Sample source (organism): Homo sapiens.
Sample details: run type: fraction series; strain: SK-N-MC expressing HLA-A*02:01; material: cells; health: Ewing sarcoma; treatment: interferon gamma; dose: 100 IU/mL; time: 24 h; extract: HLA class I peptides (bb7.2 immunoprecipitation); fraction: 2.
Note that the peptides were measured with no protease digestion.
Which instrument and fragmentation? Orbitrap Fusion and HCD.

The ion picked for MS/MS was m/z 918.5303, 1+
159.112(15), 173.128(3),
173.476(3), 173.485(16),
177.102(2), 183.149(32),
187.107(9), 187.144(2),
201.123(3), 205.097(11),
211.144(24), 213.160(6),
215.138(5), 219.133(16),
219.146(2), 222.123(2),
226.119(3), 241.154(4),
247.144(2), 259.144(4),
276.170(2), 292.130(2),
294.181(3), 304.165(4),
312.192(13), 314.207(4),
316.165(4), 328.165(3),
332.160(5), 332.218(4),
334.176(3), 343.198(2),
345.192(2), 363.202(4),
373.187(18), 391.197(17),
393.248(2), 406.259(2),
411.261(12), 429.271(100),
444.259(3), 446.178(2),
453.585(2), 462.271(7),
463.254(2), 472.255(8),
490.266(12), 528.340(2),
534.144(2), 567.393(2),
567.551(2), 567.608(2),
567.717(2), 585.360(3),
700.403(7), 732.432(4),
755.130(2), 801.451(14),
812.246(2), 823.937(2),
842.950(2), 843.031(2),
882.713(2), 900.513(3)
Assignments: 219.133 is y2, 332.218 is y3, 429.271 is y4, 528.340 is y5, 585.360 is y6, 732.432 is y7, 187.107 is b2, 334.176 is b3, 391.197 is b4, 490.266 is b5, 700.403 is b7, 801.451 is b8, 201.123 is y2-H2O, 314.207 is y3-H2O, 411.261 is y4-H2O, 373.187 is b4-H2O, 472.255 is b5-H2O, 159.112 is a2, 363.202 is a4, 462.271 is a5, 900.513 is precursor-H2O, 177.102 is int. FG-CO, 183.149 is int. PL-CO, 187.144 is int. LT-CO, 205.097 is int. FG, 211.144 is int. PL, 215.138 is int. LT, 247.144 is int. VF, 294.181 is int. PLT-H2O, 304.165 is int. VFG, 312.192 is int. PLT
Plausible peptides:
1. SVFGVPLTV (99%)
Modified residues: none
Molecular formula: C44H71N9O12
Error: +0.9 ppm
Explained intensity: 79%
Precursor neutral mass: 917.523 Da
Order taken from the database: S1-V2